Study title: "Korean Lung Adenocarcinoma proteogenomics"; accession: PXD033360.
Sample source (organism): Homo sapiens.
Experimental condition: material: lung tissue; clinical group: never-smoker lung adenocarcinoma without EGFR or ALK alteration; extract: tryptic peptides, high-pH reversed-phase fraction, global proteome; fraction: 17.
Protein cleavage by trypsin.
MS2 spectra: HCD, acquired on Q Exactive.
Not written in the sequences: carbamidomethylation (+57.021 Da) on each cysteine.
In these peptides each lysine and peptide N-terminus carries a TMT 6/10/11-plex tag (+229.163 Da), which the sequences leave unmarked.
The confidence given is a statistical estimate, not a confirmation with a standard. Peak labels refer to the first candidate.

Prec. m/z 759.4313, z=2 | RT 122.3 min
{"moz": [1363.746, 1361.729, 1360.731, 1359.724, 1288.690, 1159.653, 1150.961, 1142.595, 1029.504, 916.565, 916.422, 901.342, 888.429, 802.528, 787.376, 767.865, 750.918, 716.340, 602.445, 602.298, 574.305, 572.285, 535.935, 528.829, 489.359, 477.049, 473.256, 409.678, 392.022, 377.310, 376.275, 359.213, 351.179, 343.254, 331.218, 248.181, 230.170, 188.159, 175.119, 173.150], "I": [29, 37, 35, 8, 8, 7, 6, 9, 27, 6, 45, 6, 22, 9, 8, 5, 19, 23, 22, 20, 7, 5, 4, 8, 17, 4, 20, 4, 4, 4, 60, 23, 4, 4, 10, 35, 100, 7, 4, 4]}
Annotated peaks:
| m/z | ion |
|---|---|
| 230.170 | intact tag |
| 331.218 | a(1) |
| 359.213 | b(1) |
| 376.275 | y(1) |
| 473.256 | b(2) |
| 489.359 | y(2) |
| 574.305 | a(3) |
| 602.298 | b(3) |
| 602.445 | y(3) |
| 716.340 | b(4) |
| 750.918 | p-NH3^2 |
| 787.376 | b(5) |
| 802.528 | y(5) |
| 888.429 | a(6) |
| 916.422 | b(6) |
| 916.565 | y(6) |
| 1029.504 | b(7) |
| 1142.595 | b(8) |
| 1159.653 | y(8) |
Proposed sequence: ENENAELLK
How sure: 99%
Could also be: none in contention
Mods: only the fixed ones | Mass error: -1.5 ppm | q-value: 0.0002 | Protein: Coiled-coil domain-containing protein 92 (CCDC92, Q53HC0) | Protein positions: 99-107 | Neutral mass: 1516.848 Da | Stretches of unproven order: none